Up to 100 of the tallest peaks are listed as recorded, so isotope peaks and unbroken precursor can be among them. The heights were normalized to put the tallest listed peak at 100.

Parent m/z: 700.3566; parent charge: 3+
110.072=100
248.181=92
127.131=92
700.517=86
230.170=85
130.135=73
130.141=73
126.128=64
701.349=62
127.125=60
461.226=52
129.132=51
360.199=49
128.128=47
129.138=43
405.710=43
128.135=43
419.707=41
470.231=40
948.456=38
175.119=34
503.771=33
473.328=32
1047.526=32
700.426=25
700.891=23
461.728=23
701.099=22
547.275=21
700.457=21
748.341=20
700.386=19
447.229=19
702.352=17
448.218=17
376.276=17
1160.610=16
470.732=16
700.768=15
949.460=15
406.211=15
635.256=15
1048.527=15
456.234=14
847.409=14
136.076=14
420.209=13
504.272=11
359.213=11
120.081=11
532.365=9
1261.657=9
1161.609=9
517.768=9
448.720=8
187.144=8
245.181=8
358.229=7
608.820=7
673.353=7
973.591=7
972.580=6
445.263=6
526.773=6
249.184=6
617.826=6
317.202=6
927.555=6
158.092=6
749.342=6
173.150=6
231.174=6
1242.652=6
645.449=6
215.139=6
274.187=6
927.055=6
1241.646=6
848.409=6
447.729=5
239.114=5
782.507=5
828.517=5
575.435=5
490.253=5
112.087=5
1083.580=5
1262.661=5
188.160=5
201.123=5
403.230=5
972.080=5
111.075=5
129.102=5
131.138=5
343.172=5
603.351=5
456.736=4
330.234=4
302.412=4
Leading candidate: (tmt)-EMGPGHTIVTVLC(cam)DGGAR, probability 0.99
Molecular formula: C85[13C]4H148N25[15N]O28S2 | Precursor error: -1.1 ppm | Intensity explained: 62% | Cleavages seen: 12 of 17 | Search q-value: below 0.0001 | Protein: cysteine synthase (Synpcc7942_0171, Q31RW6) | Protein positions: 332-349 | Order not shown by the fragments: P4-H6, C13-D14, G15-A17
Marked peaks: 110.072 [immonium H], 111.075 [immonium H isotope], 112.087 [immonium R-17], 126.128 [reporter], 127.125 [reporter], 127.131 [reporter], 128.128 [reporter], 128.135 [reporter], 129.132 [reporter], 129.138 [reporter], 130.135 [reporter], 130.141 [reporter], 131.138 [reporter], 158.092 [y1-17], 175.119 [y1], 187.144 [internal TI-28], 201.123 [internal VT], 215.139 [internal TI], 230.170 [whole tag], 231.174 [whole tag isotope], 239.114 [internal HT], 343.172 [y4-17], 359.213 [b1], 360.199 [y4], 419.707 [b6(2+)], 420.209 [b6(2+) isotope], 461.226 [b7-18(2+)], 461.728 [b7-18(2+) isotope], 470.231 [b7(2+)], 470.732 [b7(2+) isotope], 490.253 [b2], 517.768 [b8-18(2+)], 526.773 [b8(2+)], 547.275 [b3], 617.826 [b10-18(2+)], 635.256 [y6], 748.341 [y7], 749.342 [y7 isotope], 847.409 [y8], 848.409 [y8 isotope], 948.456 [y9], 949.460 [y9 isotope], 1047.526 [y10], 1048.527 [y10 isotope], 1160.610 [y11], 1161.609 [y11 isotope], 1261.657 [y12], 1262.661 [y12 isotope]

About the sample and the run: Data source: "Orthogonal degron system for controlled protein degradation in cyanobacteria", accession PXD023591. Species sampled: Synechococcus elongatus PCC 7942 = FACHB-805. Experimental condition: strain: PCC 7942; method: TMT labelling, nanoLC-MS/MS Q Exactive HF-X, HCD DDA; mixed conditions: uninduced, 2 h induced, 4 h induced degron system (3 replicates each). Protease used: trypsin.